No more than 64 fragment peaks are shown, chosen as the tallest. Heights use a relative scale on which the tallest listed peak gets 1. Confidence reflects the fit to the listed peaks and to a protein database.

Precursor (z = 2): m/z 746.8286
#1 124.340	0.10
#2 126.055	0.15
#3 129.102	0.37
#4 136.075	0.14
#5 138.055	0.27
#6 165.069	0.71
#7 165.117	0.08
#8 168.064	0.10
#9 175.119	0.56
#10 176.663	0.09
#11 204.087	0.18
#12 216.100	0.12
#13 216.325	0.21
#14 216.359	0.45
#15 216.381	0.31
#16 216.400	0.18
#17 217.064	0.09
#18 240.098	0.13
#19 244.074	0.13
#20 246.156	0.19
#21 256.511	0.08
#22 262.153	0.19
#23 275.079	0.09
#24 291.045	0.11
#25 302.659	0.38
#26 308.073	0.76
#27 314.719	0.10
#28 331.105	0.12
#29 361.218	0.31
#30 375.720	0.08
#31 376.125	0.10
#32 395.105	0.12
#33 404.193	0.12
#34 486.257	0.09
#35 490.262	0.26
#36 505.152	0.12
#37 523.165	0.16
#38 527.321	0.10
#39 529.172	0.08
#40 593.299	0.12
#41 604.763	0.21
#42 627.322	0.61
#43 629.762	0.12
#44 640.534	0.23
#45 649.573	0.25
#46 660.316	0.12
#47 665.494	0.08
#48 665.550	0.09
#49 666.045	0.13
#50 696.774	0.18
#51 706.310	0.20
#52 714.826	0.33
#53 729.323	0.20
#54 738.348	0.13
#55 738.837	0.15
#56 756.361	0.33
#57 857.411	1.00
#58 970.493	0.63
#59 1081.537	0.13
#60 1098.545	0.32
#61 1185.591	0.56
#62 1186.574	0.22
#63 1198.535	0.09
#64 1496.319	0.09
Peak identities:
m/z 175.119: y1 +R
m/z 262.153: y2 +S
m/z 361.218: y3 +V
m/z 490.262: y4 +E
m/z 627.322: y5 +H
m/z 756.361: y6 +E
m/z 857.411: y7 +T
m/z 970.493: y8 +I
m/z 1098.545: y9 +Q
m/z 1185.591: y10 +S
m/z 593.299: y10(2+)
m/z 308.073: b2 +M[Oxidation]C[Carbamidomethyl]
m/z 395.105: b3 +S
m/z 523.165: b4 +Q
m/z 738.348: y6-H2O
m/z 1081.537: y9-NH3
m/z 244.074: b2-CH4SO
m/z 331.105: b3-CH4SO
m/z 505.152: b4-H2O
m/z 714.826: precursor-CH4SO(2+)
m/z 216.100: int SQ
Top candidate: M[Oxidation]C[Carbamidomethyl]SQITEHEVSR
How sure: 99%
Error: -1.3 ppm | Share of listed intensity explained: 48% | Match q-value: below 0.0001 | Protein's organism: Echinococcus multilocularis | Observed mass: 1491.643 Da

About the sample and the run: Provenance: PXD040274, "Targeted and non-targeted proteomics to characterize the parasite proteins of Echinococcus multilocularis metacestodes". The sample under study is from Echinococcus multilocularis. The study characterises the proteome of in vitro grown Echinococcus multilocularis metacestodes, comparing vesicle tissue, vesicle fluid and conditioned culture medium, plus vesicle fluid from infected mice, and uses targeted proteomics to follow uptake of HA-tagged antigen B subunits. Sample details: material: metacestode vesicle tissue; method: nanoLC C18, Q Exactive, data-dependent label-free. Protein cleavage by trypsin. Tandem mass spectra were obtained by HCD.